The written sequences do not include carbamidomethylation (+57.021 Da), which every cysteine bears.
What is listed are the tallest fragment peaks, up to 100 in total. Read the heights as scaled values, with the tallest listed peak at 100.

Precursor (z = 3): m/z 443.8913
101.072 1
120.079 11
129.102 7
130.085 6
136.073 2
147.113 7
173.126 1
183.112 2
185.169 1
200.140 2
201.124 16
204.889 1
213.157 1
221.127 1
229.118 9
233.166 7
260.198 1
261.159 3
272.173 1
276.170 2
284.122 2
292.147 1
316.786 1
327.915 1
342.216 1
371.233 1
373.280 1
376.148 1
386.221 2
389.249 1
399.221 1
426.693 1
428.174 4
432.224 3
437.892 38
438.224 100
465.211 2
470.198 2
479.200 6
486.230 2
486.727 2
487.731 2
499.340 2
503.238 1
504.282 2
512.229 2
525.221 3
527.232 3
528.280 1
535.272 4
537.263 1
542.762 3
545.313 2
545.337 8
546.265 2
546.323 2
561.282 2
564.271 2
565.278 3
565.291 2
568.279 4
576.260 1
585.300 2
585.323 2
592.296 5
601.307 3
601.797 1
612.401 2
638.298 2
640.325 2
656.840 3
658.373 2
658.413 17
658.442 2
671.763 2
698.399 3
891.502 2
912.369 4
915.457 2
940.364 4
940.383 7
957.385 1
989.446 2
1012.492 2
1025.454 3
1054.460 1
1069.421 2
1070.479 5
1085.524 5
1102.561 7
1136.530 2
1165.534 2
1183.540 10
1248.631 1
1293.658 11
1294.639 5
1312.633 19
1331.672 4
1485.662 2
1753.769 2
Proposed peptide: QVIQSAYEIIK plus a calcium ion in place of two protons (+37.947 Da), site not determined
Match confidence: 90%
Precursor neutral mass: 1328.652 Da
Explained peaks: precursor-NH3+++ 438.224 | precursor-H2O+++ 437.892 | y1-H2O 129.102 | y1 147.113 | y9 1102.561 | y1-NH3 130.085 | y9-NH3 1085.524 | y10-H2O++ 592.296 | b9 1070.479 | b8-NH3 940.364 | y10++ 601.307 | y9-H2O++ 542.762 | y8 989.446 | y8-NH3++ 486.727 | b10-H2O 1165.534 | y8-H2O++ 486.230 | a2 200.140 | imm Y 136.073 | a1 101.072 | y3 373.280 | b8 957.385 | y2 260.198 | int(VI) 213.157

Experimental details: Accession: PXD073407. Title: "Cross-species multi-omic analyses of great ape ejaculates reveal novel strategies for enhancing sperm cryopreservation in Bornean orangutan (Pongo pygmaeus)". Organisms in this study: Pan troglodytes and Pongo pygmaeus. Conditions of this sample: material: sperm cells. Peptides were generated by digestion with trypsin. Tandem mass spectra were obtained on Orbitrap Fusion.